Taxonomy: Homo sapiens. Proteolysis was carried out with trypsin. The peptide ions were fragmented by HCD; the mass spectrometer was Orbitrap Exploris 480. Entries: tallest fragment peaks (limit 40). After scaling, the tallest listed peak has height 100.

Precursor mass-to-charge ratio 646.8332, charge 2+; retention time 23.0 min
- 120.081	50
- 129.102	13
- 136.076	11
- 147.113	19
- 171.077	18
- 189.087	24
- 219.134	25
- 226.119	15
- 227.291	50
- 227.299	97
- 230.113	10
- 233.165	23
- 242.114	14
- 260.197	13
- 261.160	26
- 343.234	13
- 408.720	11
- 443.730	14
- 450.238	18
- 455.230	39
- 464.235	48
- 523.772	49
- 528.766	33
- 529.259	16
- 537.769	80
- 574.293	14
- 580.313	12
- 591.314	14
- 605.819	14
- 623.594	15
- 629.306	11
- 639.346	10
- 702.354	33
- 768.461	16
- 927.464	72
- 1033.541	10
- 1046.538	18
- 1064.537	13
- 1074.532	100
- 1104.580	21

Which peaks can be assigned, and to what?
219.134: y2 +IS | 591.314: y5 +PQF | 1033.541: y9 | 1104.580: y10 +A | 189.087: b2 +TS | 574.293: b6 | 702.354: b7 +Q | 927.464: b9 +PQ | 464.235: b9++ | 1074.532: b10 +F | 537.769: b10++ | 171.077: b2-H2O | 242.114: b3-H2O | 455.230: b9-H2O++ | 528.766: b10-H2O++ | 529.259: b10-NH3++ | 1046.538: a10 | 226.119: internal QP | 230.113: internal AGT | 233.165: internal FI-CO | 261.160: internal FI | 120.081: imm(F)

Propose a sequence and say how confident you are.
TSAGTRQPQFIS
Confidence: confident, 99%

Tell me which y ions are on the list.
y2, y5, y9 and y10.